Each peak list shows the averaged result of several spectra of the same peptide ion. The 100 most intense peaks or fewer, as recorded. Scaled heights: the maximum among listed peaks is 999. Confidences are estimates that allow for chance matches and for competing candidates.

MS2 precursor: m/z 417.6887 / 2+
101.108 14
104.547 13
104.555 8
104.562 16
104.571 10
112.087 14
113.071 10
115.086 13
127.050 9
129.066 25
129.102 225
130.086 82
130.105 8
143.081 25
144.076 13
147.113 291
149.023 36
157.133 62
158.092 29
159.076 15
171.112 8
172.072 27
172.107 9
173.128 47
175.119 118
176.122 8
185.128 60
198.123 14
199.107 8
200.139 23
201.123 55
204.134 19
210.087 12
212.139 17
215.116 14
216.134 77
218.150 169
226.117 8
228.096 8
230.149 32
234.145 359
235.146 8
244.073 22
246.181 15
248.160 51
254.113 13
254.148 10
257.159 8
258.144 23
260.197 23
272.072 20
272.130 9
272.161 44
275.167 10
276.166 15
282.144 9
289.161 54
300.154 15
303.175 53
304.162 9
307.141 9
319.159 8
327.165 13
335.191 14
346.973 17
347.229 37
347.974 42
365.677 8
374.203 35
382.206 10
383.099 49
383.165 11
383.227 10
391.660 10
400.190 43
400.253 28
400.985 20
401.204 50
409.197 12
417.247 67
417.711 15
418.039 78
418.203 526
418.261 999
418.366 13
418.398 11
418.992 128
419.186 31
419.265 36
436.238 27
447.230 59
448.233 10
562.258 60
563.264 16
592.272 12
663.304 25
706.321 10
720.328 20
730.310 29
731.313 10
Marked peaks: 112.087: imm. R-NH3 | 144.076: a2 | 158.092: y1-NH3 | 172.072: b2 | 175.119: y1 | 176.122: y1 isotope | 215.116: y4-H2O^2 | 276.166: y2 | 447.230: y4 | 448.233: y4 isotope | 562.258: y5 | 563.264: y5 isotope | 663.304: y6 | 720.328: y7
First choice: NGTDGNTR - 0.90
Mods: none | Molecular formula: C30H51N13O15 | Calculated monoisotopic mass: 833.3628 Da | Matched intensity: 8% | From protein: Phospho-2-dehydro-3-deoxyheptonate aldolase, Trp-sensitive (aroH, P00887) | Location: 186-193

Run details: The sample derives from Escherichia coli. The method of fragmentation was HCD.